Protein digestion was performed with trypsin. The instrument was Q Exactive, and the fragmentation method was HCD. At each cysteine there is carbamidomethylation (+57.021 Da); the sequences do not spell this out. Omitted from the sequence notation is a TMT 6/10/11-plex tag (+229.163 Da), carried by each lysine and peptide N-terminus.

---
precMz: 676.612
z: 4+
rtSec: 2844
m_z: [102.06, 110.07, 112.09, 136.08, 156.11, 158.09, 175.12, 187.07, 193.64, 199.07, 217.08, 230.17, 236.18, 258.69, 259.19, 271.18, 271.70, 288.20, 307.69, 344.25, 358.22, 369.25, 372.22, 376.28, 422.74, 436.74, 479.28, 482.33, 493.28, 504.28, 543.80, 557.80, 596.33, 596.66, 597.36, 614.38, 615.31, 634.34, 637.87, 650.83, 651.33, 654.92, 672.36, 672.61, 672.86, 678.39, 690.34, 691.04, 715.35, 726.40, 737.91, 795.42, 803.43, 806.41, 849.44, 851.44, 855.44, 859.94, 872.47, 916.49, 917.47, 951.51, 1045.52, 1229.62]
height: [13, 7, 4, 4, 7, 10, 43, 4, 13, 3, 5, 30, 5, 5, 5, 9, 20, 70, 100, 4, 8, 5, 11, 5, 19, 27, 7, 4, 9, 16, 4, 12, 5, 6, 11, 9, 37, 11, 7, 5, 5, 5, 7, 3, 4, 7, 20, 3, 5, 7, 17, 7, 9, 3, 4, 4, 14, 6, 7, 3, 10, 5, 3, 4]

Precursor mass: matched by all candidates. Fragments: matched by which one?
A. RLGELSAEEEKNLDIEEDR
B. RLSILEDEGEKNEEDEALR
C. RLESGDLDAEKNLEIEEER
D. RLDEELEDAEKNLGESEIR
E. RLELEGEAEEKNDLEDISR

Pick D, RLDEELEDAEKNLGESEIR. Matched b and y ion counts: 3 for A, 3 for B, 5 for C, 27 for D and 3 for E.

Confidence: 0.99
Explained peaks: b3++ = 307.69, y2 = 288.20, y1 = 175.12, b8++ = 615.31, cleaved tag = 230.17, b5++ = 436.74, y6 = 690.34, y11++ = 737.91, y4 = 504.28, b5-NH3 = 855.44, Imm-E = 102.06, b1++ = 193.64, b7++ = 557.80, b4++ = 372.22, b12+++ = 634.34, b3-NH3 = 597.36, y8 = 917.47, y1-NH3 = 158.09, b3 = 614.38, b6++ = 493.28, y2-NH3 = 271.18, y7 = 803.43, b5 = 872.47, y12++ = 795.42, y9++ = 637.87, b4-NH3 = 726.40, b11+++ M+1 = 596.66, y13++ = 859.94, b9++ M+1 = 651.33, b9++ = 650.83, b10++ = 715.35, ES internal = 217.08, b11+++ = 596.33, y13-NH3++ = 851.44, b8 = 1229.62, Imm-R-NH3 = 112.09, DA internal = 187.07, b2-NH3 = 482.33, y16++ = 1045.52, ES-H2O internal = 199.07, b14+++ = 691.04, y14++ = 916.49